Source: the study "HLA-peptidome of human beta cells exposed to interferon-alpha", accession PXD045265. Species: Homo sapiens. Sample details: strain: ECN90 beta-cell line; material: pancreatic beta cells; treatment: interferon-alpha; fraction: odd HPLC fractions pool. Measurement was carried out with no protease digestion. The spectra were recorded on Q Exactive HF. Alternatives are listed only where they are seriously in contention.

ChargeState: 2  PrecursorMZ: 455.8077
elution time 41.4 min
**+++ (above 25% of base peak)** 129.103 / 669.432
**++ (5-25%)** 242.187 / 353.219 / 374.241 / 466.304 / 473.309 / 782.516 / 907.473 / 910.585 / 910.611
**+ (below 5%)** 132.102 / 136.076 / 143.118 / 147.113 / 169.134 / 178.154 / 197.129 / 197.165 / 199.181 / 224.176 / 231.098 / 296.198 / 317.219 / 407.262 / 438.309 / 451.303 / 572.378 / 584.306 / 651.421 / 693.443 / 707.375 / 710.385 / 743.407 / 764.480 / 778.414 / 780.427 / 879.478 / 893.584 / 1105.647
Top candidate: KLPVVGIGK (prob. 0.99)
PTMs: none
Chemical formula: C43H79N11O10
Calculated mass: 909.6011 Da
Error: -0.3 ppm
Matched intensity: 77%
Protein match: tRNA:m(4)X modification enzyme TRM13 homolog (TRMT13, Q9NUP7)
Location: 257-265
Organism: Homo sapiens
Precursor neutral mass: 909.601 Da
Order not fixed by the main ion series: I7-G8
Peak assignments:
m/z 147.11: y1
m/z 317.22: y3
m/z 374.24: y4
m/z 473.31: y5
m/z 572.38: y6
m/z 669.43: y7
m/z 782.52: y8
m/z 242.19: b2
m/z 438.31: b4
m/z 129.10: y1-H2O
m/z 224.18: b2-H2O
m/z 910.61: p
m/z 169.13: PV-CO internal
m/z 197.13: PV internal
m/z 296.20: PVV internal
m/z 353.22: PVVG internal
m/z 466.30: PVVGI internal